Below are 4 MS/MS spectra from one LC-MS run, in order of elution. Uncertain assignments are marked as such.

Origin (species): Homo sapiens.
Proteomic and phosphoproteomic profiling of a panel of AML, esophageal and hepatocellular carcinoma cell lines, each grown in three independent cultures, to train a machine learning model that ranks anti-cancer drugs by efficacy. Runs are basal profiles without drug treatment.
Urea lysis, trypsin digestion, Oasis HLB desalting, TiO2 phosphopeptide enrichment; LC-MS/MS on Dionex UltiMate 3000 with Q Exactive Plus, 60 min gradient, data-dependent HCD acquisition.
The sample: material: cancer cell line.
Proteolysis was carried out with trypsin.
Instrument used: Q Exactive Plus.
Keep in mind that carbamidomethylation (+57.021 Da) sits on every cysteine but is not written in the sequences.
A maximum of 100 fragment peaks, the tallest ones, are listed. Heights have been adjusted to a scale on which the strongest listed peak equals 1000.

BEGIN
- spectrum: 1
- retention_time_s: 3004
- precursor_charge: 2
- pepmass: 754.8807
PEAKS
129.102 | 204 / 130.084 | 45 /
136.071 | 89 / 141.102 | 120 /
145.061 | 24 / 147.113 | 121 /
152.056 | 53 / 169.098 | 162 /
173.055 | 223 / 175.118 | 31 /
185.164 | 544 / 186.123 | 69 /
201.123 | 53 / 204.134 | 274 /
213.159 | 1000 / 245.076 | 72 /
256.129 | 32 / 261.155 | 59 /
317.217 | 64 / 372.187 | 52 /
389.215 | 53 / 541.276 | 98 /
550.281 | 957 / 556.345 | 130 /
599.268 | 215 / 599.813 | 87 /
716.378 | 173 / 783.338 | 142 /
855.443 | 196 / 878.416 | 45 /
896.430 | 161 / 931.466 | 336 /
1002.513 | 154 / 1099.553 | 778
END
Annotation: y1 +K 147.11, y2 +G 204.13, y3 +I 317.22, y11++ 599.27, b2 +LV 213.16, b8 855.44, y1-H2O 129.10, y1-NH3 130.08, y2-H2O 186.12, y6-H3PO4 556.35, y7-H3PO4 716.38, y9-H3PO4 931.47, y11-H3PO4 1099.55, y11-H3PO4++ 550.28, y12-H3PO4++ 599.81, a2 185.16, internal PA-CO 141.10, internal PA 169.10, internal PAS 256.13
Proposed peptide: LVVPASQCGS[Phospho]LIGK
P(correct): 98%
Competing matches: nothing close
Modified residues: phosphorylation on S10
Stretches of unproven order: L1-V2, P4-C8, G9-L11

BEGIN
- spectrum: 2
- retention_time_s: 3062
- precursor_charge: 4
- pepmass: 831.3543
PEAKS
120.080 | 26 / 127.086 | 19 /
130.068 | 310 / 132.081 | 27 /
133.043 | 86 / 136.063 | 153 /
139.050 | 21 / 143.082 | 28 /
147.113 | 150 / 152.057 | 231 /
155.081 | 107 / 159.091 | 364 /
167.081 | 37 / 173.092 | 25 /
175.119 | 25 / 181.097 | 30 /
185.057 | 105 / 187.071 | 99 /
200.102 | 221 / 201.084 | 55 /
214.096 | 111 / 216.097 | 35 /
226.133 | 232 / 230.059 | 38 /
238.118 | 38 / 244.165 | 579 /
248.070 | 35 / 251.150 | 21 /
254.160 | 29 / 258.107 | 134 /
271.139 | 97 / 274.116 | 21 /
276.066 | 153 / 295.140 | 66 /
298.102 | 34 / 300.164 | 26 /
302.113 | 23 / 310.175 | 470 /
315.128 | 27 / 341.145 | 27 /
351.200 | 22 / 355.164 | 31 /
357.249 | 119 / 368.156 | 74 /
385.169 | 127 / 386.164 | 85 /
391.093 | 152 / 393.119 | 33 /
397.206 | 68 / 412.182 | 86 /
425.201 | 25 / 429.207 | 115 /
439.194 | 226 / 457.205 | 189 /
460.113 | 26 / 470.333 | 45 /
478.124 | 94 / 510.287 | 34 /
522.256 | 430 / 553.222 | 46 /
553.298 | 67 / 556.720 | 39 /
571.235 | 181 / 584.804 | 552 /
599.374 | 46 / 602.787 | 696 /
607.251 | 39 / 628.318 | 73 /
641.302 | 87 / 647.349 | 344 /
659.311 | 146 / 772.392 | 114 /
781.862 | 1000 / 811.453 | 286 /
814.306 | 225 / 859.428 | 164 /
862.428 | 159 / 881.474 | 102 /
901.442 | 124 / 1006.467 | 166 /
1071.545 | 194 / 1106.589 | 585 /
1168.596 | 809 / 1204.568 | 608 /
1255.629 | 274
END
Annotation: y1 +K 147.11, y2 +Y 310.18, y3 +D 425.20, y4 +P 522.26, y5 +H 659.31, y6 +L 772.39, y7 +E 901.44, y9 +GL 1071.55, y10 +P 1168.60, y10++ 584.80, y11 +S 1255.63, y11++ 628.32, y18++ 1006.47, b2 +CD 276.07, b3 +D 391.09, b4 +S 478.12, y5-H2O 641.30, b4-H2O 460.11, b7-H3PO4 814.31, b10-H3PO4++ 556.72, b11-H3PO4++ 607.25, a1 133.04, a2 248.07, internal PSAE 385.17, internal PGLE 397.21, internal PGLEL 510.29, internal PSAEAD 571.24, internal PGLELH 647.35, Imm-W 159.09
Proposed peptide: CDDSPRT[Phospho]PSNTPSAEADWSPGLELHPDYK
P(correct): 70%
Competing matches: CDDS[Phospho]PRTPSNTPSAEADWSPGLELHPDYK (confidence 10%); CDDSPRTPS[Phospho]NTPSAEADWSPGLELHPDYK (confidence 10%); CDDSPRTPSNT[Phospho]PSAEADWSPGLELHPDYK (confidence 5%)
These differ only in where the modification sits.

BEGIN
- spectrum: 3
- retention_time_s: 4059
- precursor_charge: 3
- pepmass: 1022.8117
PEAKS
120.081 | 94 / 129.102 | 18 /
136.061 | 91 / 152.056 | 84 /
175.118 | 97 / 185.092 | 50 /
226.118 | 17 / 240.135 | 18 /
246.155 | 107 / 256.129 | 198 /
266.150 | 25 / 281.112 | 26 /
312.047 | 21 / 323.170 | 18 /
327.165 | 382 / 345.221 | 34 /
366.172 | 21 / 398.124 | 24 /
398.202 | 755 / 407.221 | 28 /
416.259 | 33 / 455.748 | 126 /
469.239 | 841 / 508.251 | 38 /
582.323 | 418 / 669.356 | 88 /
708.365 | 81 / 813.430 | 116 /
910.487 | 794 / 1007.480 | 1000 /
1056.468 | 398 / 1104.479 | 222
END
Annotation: y1 +R 175.12, y2 +A 246.16, y3 +V 345.22, y4 +A 416.26, y8 813.43, y8++ 407.22, y9 +P 910.49, y9++ 455.75, y26++ 1056.47, b2 +[Acetyl]-AA 185.09, b3 +A 256.13, b4 +A 327.17, b5 +A 398.20, b6 +A 469.24, b7 +L 582.32, b8 +S 669.36, y26-H3PO4++ 1007.48, b9-H2O 708.37, internal PAG 226.12, internal PPA 266.15, internal PPAG 323.17
Proposed peptide: [Acetyl]-AAAAAALSGAGTPPAGGGAGGGGAGGGGS[Phospho]PPGGWAVAR
P(correct): 90%
Competing matches: nothing close
Modified residues: acetylation on the N-terminus and phosphorylation on S29
Stretches of unproven order: A1-A2, G9-T12, P13-S29, P31-W34

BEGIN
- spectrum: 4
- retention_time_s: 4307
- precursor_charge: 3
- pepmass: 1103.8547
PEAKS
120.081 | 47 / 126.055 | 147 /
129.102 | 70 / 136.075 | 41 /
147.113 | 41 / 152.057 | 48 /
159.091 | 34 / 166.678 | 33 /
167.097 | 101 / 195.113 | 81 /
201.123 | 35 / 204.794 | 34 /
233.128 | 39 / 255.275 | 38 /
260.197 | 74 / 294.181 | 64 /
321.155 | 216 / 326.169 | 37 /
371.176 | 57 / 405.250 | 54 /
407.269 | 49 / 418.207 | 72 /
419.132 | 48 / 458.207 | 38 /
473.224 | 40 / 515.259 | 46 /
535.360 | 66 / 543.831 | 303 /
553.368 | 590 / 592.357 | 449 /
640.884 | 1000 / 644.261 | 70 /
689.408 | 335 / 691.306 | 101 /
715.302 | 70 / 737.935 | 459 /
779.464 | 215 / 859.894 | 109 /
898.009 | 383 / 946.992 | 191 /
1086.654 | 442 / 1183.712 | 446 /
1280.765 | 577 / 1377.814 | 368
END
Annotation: y1 +K 147.11, y2 +L 260.20, y5 +PPV 553.37, y7 +PE 779.46, y10 +PPL 1086.65, y10++ 543.83, y11 +P 1183.71, y11++ 592.36, y12 +P 1280.77, y12++ 640.88, y13 +P 1377.81, y13++ 689.41, y14++ +P 737.94, y18++ 946.99, y1-H2O 129.10, y18-H3PO4++ 898.01, a2 233.13, internal PP 195.11, internal PPV 294.18, internal PLC 371.18, internal PPPL 405.25, internal PPGS[Phospho] 419.13, Imm-Y 136.08
Proposed peptide: YPLCS[Phospho]ADAAVSTTPPGS[Phospho]PPPPPPLPEPPVLK
P(correct): 45%
Competing matches: YPLCSADAAVS[Phospho]TTPPGS[Phospho]PPPPPPLPEPPVLK (confidence 25%); YPLCSADAAVSTT[Phospho]PPGS[Phospho]PPPPPPLPEPPVLK (confidence 15%); YPLCSADAAVST[Phospho]TPPGS[Phospho]PPPPPPLPEPPVLK (confidence 5%)
These differ only in where the modification sits.